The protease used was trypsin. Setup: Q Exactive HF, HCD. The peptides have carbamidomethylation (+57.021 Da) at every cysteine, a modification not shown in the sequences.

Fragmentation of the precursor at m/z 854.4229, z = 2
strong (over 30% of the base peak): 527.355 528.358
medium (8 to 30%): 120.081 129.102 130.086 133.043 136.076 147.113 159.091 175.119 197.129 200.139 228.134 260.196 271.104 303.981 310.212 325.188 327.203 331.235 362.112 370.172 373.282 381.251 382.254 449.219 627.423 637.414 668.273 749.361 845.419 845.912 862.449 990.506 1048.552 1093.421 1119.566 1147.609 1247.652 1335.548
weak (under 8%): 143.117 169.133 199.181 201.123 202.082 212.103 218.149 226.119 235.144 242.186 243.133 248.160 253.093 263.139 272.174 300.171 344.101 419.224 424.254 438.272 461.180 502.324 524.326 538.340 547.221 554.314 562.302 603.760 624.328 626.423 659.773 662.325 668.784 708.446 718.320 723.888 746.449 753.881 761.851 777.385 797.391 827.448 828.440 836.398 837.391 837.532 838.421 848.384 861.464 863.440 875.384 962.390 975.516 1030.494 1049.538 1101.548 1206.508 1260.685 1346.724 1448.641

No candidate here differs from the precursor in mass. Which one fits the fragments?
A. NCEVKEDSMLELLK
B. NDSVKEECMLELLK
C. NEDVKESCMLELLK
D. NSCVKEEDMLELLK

D (NSCVKEEDMLELLK). Matched b and y ions: 14 for A, 14 for B, 14 for C and 25 for D.

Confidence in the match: almost certain
Explained peaks: 147.113 (y1) | 129.102 (y1-H2O) | 362.112 (b3) | 1247.652 (y10) | 260.196 (y2) | 1119.566 (y9) | 845.912 (precursor-NH3(2+)) | 845.419 (precursor-H2O(2+)) | 130.086 (y1-NH3) | 373.282 (y3) | 668.273 (b11(2+)) | 990.506 (y8) | 1335.548 (b11) | 133.043 (imm C(cam)) | 1093.421 (b9) | 461.180 (b4) | 753.881 (y12(2+)) | 797.391 (y13(2+)) | 746.449 (y6) | 202.082 (b2) | 502.324 (y4) | 1346.724 (y11) | 1448.641 (b12) | 962.390 (b8) | 1101.548 (y9-H2O) | 624.328 (y10(2+)) | 1206.508 (b10) | 344.101 (b3-H2O) | 861.464 (y7) | 603.760 (b10(2+)) | 718.320 (b6) | 242.186 (y2-H2O) | 659.773 (b11-NH3(2+)) | 547.221 (b9(2+))